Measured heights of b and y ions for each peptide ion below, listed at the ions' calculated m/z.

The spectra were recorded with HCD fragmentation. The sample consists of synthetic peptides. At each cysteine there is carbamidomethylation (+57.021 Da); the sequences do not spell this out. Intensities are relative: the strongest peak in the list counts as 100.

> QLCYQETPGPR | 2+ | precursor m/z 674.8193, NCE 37
175.1190 , 12 [y1]; 242.1499 , 18 [b2]; 272.1717 , 4 [y2]; 329.1932 , 5 [y3]; 402.1806 , 6 [b3]; 426.2459 , 73 [y4]; 527.2936 , 56 [y5]; 656.3362 , 52 [y6];
784.3948 , 67 [y7]; 947.4581 , 71 [y8]; 1107.4888 , 100 [y9]; 1220.5729 , 5 [y10]

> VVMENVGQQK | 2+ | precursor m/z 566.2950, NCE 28
147.1128 , 3 [y1]; 199.1441 , 34 [b2]; 275.1714 , 3 [y2]; 330.1846 , 3 [b3]; 403.2299 , 2 [y3]; 459.2272 , 2 [b4]; 460.2514 , 19 [y4]; 467.2266 , 13 [y8++];
516.7607 , 3 [y9++]; 559.3198 , 8 [y5]; 573.2701 , 4 [b5]; 672.3385 , 2 [b6]; 673.3628 , 23 [y6]; 802.4053 , 28 [y7]; 933.4459 , 100 [y8]; 1032.5143 , 10 [y9]

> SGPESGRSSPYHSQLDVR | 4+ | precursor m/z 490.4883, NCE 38
145.0608 , 10 [b2]; 175.1190 , 14 [y1]; 242.1135 , 1 [b3]; 274.1874 , 100 [y2]; 372.1928 , 1 [y9+++]; 389.2143 , 4 [y3]; 427.7276 , 4 [y7++]; 502.2984 , 7 [y4];
530.2657 , 5 [y14+++]; 553.2491 , 1 [b11++]; 557.7856 , 2 [y9++]; 573.2799 , 6 [y15+++]; 605.6309 , 1 [y16+++]; 621.7785 , 1 [b12++]; 630.3569 , 10 [y5]; 644.8177 , 1 [y11++];
717.3890 , 35 [y6]; 751.3790 , 1 [y13++]; 758.3428 , 2 [b8]; 794.8950 , 3 [y14++]; 854.4479 , 8 [y7]; 859.4163 , 4 [y15++]; 1017.5112 , 2 [y8]

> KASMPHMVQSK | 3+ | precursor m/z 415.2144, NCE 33
147.1128 , 54 [y1]; 200.1394 , 2 [b2]; 234.1448 , 35 [y2]; 326.6654 , 22 [b6++]; 362.2034 , 22 [y3]; 365.1892 , 51 [y6++]; 392.1856 , 9 [b7++]; 413.7156 , 100 [y7++];
418.2119 , 12 [b4]; 441.7198 , 6 [b8++]; 461.2718 , 39 [y4]; 479.2359 , 9 [y8++]; 515.2646 , 7 [b5]; 522.7519 , 8 [y9++]; 549.2651 , 4 [b10++]; 558.2704 , 21 [y10++];
592.3123 , 68 [y5]; 652.3235 , 13 [b6]; 729.3712 , 29 [y6]; 783.3640 , 2 [b7]; 826.4240 , 59 [y7]; 882.4324 , 7 [b8]; 957.4645 , 1 [y8]

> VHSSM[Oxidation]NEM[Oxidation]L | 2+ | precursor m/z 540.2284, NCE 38
132.1019 , 15 [y1]; 237.1346 , 100 [b2]; 279.1373 , 27 [y2]; 279.6207 , 6 [b5++]; 324.1666 , 21 [b3]; 336.6421 , 9 [b6++]; 401.1634 , 13 [b7++]; 411.1987 , 10 [b4];
558.2341 , 31 [b5]; 672.2770 , 48 [b6]; 801.3196 , 36 [b7]; 948.3550 , 3 [b8]

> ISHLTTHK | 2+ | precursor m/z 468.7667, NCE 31
147.1128 , 28 [y1]; 201.1234 , 11 [b2]; 284.1717 , 13 [y2]; 338.1823 , 30 [b3]; 368.7086 , 100 [y6++]; 385.2194 , 8 [y3]; 395.7140 , 2 [b7++]; 412.2247 , 87 [y7++];
451.2664 , 11 [b4]; 486.2671 , 28 [y4]; 552.3140 , 2 [b5]; 599.3511 , 44 [y5]; 653.3617 , 6 [b6]; 736.4100 , 20 [y6]; 790.4206 , 5 [b7]; 823.4421 , 22 [y7]

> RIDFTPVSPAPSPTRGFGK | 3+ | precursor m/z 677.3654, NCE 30
147.1128 , 4 [y1]; 204.1343 , 3 [y2]; 365.6978 , 10 [b6++]; 381.7165 , 12 [y7++]; 385.2194 , 6 [b3]; 415.2320 , 3 [b7++]; 425.2325 , 1 [y8++]; 458.7480 , 14 [b8++];
473.7589 , 81 [y9++]; 507.2744 , 8 [b9++]; 509.2774 , 7 [y10++]; 532.2878 , 4 [b4]; 542.7929 , 2 [b10++]; 557.8038 , 30 [y11++]; 564.3253 , 6 [y5]; 601.3198 , 17 [y12++];
633.3355 , 43 [b5]; 665.3729 , 1 [y6]; 699.3804 , 3 [y14++]; 762.4257 , 23 [y7]; 829.4567 , 36 [b7]; 849.4577 , 14 [y8]; 913.9810 , 3 [b17++]; 916.4887 , 55 [b8];
946.5105 , 100 [y9]; 1017.5476 , 11 [y10]; 1084.5786 , 27 [b10]; 1114.6003 , 26 [y11]; 1201.6324 , 10 [y12]

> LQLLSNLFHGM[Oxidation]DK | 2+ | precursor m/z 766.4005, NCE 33
147.1128 , 3 [y1]; 242.1499 , 100 [b2]; 262.1397 , 3 [y2]; 355.2340 , 39 [b3]; 375.6656 , 1 [y6++]; 409.1751 , 2 [y3]; 432.2076 , 1 [y7++]; 466.1966 , 15 [y4];
468.3181 , 2 [b4]; 489.2291 , 1 [y8++]; 532.7451 , 3 [y9++]; 555.3501 , 1 [b5]; 589.2872 , 3 [y10++]; 603.2555 , 16 [y5]; 645.8292 , 7 [y11++]; 693.3477 , 1 [b12++];
709.8585 , 2 [y12++]; 750.3239 , 11 [y6]; 782.4771 , 1 [b7]; 863.4080 , 5 [y7]; 929.5455 , 1 [b8]; 977.4509 , 6 [y8]; 1064.4829 , 22 [y9]; 1066.6044 , 1 [b9];
1123.6259 , 1 [b10]; 1177.5670 , 13 [y10]; 1270.6613 , 1 [b11]; 1290.6511 , 14 [y11]; 1385.6882 , 1 [b12]

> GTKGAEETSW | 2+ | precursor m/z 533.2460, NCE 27
159.0764 , 3 [b2]; 205.0972 , 100 [y1]; 272.6399 , 1 [b6++]; 287.1714 , 2 [b3]; 292.1292 , 70 [y2]; 337.1612 , 1 [b7++]; 344.1928 , 2 [b4]; 387.6851 , 2 [b8++];
393.1768 , 7 [y3]; 415.2299 , 9 [b5]; 431.2010 , 1 [b9++]; 454.2114 , 1 [y8++]; 504.7353 , 1 [y9++]; 522.2195 , 3 [y4]; 544.2725 , 11 [b6]; 651.2620 , 2 [y5];
673.3151 , 15 [b7]; 722.2991 , 1 [y6]; 774.3629 , 25 [b8]; 779.3206 , 1 [y7]; 861.3948 , 46 [b9]; 907.4156 , 4 [y8]

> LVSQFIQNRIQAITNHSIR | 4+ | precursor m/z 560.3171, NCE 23
175.1190 , 1 [y1]; 213.1598 , 13 [b2]; 300.1918 , 1 [b3]; 512.2939 , 1 [y4]; 517.6218 , 3 [y13+++]; 555.3165 , 6 [y14+++]; 575.3188 , 1 [b5]; 604.3394 , 9 [y15+++];
626.3369 , 1 [y5]; 647.0255 , 4 [y16+++]; 676.0362 , 100 [y17+++]; 709.0590 , 8 [y18+++]; 711.8998 , 1 [y12++]; 727.3846 , 2 [y6]; 775.9291 , 2 [y13++]; 832.4712 , 2 [y14++];
840.4686 , 1 [y7]; 906.0054 , 6 [y15++]; 911.5057 , 1 [y8]

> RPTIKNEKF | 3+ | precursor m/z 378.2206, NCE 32
166.0863 , 64 [y1]; 254.1611 , 54 [b2]; 294.1812 , 34 [y2]; 298.6976 , 2 [b5++]; 333.1845 , 6 [y5++]; 355.2088 , 100 [b3]; 355.7190 , 12 [b6++]; 420.2403 , 12 [b7++];
423.2238 , 6 [y3]; 468.2929 , 49 [b4]; 484.2878 , 16 [b8++]; 488.7767 , 3 [y8++]; 537.2667 , 24 [y4]; 596.3879 , 30 [b5]; 665.3617 , 21 [y5]; 710.4308 , 12 [b6];
778.4457 , 2 [y6]; 839.4734 , 20 [b7]

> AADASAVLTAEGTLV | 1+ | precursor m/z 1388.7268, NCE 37
143.0815 , 24 [b2]; 258.1085 , 100 [b3]; 329.1456 , 51 [b4]; 416.1776 , 67 [b5]; 487.2147 , 95 [b6]; 586.2831 , 44 [b7]

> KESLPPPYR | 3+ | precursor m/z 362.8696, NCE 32
175.1190 , 48 [y1]; 218.1212 , 1 [y3++]; 258.1448 , 28 [b2]; 266.6476 , 9 [y4++]; 315.1739 , 4 [y5++]; 338.1823 , 10 [y2]; 345.1768 , 8 [b3]; 435.2350 , 100 [y3];
458.2609 , 58 [b4]; 532.2878 , 59 [y4]; 555.3137 , 7 [b5]; 629.3406 , 5 [y5]